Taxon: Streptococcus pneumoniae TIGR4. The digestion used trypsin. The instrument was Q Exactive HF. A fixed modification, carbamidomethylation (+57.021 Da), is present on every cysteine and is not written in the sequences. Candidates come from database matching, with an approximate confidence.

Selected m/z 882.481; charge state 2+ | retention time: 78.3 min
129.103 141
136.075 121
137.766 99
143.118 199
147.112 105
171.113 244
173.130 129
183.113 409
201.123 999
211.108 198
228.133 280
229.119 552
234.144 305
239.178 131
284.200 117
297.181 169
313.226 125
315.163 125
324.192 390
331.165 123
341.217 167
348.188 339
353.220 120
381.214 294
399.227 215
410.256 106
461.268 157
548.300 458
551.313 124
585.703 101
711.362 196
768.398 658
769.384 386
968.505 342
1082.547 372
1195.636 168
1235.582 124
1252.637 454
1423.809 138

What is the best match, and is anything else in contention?
1) EVLGLGLNSLGYSLNSK 99%

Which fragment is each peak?
147.112 y1, 234.144 y2, 348.188 y3, 461.268 y4, 548.300 y5, 711.362 y6, 768.398 y7, 968.505 y9, 1082.547 y10, 1195.636 y11, 1252.637 y12, 229.119 b2, 399.227 b4, 129.103 y1-H2O, 331.165 y3-NH3, 211.108 b2-H2O, 324.192 b3-H2O, 381.214 b4-H2O, 551.313 b6-H2O, 201.123 a2, 143.118 int(LG-CO), 171.113 int(LG), 228.133 int(LN), 315.163 int(LNS), 341.217 int(LGLG), 136.075 imm Y

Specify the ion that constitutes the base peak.
mz=201.123; ion=a2; description=the first 2 residues (EV), charge 1+, minus CO

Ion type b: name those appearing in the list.
b2 and b4.

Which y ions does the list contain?
y1, y2, y3, y4, y5, y6, y7, y9, y10, y11 and y12.

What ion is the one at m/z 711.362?
The peak at m/z 711.362 is y6: the last 6 residues (YSLNSK), charge 1+.